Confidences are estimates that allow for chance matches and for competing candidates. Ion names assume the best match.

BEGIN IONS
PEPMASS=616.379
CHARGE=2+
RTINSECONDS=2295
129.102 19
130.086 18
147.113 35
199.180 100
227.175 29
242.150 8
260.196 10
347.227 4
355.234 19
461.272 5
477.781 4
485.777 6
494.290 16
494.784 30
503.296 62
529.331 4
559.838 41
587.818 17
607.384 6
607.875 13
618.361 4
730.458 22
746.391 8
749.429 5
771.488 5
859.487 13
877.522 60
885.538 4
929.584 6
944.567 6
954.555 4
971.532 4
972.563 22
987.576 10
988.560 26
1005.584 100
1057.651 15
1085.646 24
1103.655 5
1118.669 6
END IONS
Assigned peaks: [(147.113, "y1"), (260.196, "y2"), (347.227, "y3"), (461.272, "y4"), (730.458, "y6"), (877.522, "y7"), (1005.584, "y8"), (503.296, "y8^2"), (1118.669, "y9"), (559.838, "y9^2"), (227.175, "b2"), (355.234, "b3"), (771.488, "b6"), (885.538, "b7"), (972.563, "b8"), (1085.646, "b9"), (129.102, "y1-H2O"), (130.086, "y1-NH3"), (987.576, "y8-H2O"), (988.560, "y8-NH3"), (494.290, "y8-H2O^2"), (494.784, "y8-NH3^2"), (954.555, "b8-H2O"), (477.781, "b8-H2O^2"), (199.180, "a2"), (944.567, "a8"), (1057.651, "a9"), (242.150, "internal IQ")]
Ranked matches:
  LIQFLRNSLK	99%
Modified residues: none
Molecular formula: C57H98N16O14
Matched intensity: 89%
Cleavages seen: 8 of 9
Order not fixed by the main ion series: L5-R6

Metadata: Experimental condition: run type: standard. MS/MS fragmentation: HCD. Origin: chemical peptide synthesis.